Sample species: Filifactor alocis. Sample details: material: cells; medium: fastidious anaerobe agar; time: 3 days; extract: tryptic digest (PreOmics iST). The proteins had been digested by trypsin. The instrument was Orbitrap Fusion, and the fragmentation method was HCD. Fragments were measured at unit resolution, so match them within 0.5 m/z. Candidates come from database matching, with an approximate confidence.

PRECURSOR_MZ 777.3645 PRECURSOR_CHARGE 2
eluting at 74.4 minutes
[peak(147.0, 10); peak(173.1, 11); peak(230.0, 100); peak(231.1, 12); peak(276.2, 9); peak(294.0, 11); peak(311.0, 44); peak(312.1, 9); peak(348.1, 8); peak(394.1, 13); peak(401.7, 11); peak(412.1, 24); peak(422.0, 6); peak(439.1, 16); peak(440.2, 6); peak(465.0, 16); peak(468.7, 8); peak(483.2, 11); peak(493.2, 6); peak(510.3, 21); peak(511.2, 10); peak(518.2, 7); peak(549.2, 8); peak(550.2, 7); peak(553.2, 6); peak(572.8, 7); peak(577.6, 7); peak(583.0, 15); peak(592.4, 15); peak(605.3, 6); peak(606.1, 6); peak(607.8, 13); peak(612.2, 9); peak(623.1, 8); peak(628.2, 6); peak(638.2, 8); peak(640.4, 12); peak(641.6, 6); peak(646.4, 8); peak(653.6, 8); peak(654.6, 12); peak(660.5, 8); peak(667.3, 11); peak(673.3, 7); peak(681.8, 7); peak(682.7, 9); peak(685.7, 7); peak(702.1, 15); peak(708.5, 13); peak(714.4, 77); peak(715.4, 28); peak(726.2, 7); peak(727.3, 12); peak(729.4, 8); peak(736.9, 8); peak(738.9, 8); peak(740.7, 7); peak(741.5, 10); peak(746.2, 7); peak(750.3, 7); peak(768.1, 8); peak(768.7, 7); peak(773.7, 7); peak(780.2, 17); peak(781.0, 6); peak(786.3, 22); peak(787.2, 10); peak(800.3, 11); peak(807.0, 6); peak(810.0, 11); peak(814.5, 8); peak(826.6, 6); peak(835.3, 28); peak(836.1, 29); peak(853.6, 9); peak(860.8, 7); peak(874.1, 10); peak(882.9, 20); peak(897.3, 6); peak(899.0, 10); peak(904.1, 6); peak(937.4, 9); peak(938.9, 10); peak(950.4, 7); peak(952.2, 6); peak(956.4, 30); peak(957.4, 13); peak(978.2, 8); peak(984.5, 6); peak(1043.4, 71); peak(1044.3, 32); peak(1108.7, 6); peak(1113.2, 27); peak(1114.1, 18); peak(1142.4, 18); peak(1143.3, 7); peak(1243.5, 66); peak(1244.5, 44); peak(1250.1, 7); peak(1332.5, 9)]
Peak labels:
m/z 147.0: y(1) +K
m/z 439.1: y(3) +YE
m/z 510.3: y(4) +A
m/z 786.3: y(6) +FE
m/z 956.4: y(8) +GI
m/z 1043.4: y(9) +S
m/z 1142.4: y(10) +V
m/z 1243.5: y(11) +T
m/z 311.0: b(2) +YM[+15.9949]
m/z 412.1: b(3) +T
m/z 422.0: y(3)-NH3
m/z 750.3: b(7)-H2O
m/z 897.3: b(8)-H2O
m/z 483.2: a(4)
m/z 394.1: b(3)-H2O or y(6)(2+)
m/z 440.2: y(3)+i
m/z 787.2: y(6)+i
m/z 957.4: y(8)+i
m/z 1143.3: y(10)+i
m/z 1244.5: y(11)+i
Sequence: YM[+15.9949]TVSGIFEAYEK
P(correct): 99%
Modifications: oxidation on M2; Matched intensity: 31%; Bonds covered: 8 of 12; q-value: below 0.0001; Neutral mass: 1552.714 Da; Order not shown by the fragments: Y1-M2, G6-I7, F8-E9, Y11-E12